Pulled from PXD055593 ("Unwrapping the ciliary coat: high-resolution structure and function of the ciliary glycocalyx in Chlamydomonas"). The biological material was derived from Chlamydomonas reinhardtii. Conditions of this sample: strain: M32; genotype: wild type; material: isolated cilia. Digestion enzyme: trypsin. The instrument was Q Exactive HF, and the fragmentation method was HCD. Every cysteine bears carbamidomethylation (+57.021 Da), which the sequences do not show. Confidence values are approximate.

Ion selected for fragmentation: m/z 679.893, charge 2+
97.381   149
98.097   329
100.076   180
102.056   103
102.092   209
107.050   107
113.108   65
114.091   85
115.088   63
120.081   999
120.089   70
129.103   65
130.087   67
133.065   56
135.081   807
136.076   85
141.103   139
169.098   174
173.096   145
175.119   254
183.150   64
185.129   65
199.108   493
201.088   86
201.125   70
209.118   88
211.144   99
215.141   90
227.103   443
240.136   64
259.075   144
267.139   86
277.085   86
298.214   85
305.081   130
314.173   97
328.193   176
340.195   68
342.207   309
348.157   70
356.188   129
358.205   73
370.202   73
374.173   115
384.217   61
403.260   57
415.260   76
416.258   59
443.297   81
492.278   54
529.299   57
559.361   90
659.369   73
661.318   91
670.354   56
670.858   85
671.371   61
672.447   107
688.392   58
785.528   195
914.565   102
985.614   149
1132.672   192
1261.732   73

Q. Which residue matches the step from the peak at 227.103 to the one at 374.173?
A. Difference 147.070, in line with phenylalanine (F) (residue mass 147.068).

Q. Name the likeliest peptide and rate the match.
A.
1) PEFAELLALLSR (confidence 99%)

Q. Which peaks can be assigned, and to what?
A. immonium F 120.081, a_2 199.108, b_2 227.103, y_1 175.119, y_7 785.528, y_10 1132.672, y_9 985.614, b_3 374.173, y_6 672.447, immonium E 102.056, y_8 914.565, internal AEL 314.173, y_5 559.361, internal LLA 298.214, y_3-17 358.205, y_11 1261.732, internal EFA 348.157, parent-17(2+) 671.371

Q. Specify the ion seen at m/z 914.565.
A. m/z 914.565: y_8, the last 8 residues (ELLALLSR), charge 1+.

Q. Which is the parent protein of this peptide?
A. AAA+ ATPase domain-containing protein (CHLRE_17g747247v5, A0A2K3CS49), residues 977 to 988.

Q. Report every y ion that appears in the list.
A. y1, y5, y6, y7, y8, y9, y10 and y11.

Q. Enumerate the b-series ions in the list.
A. b2 and b3.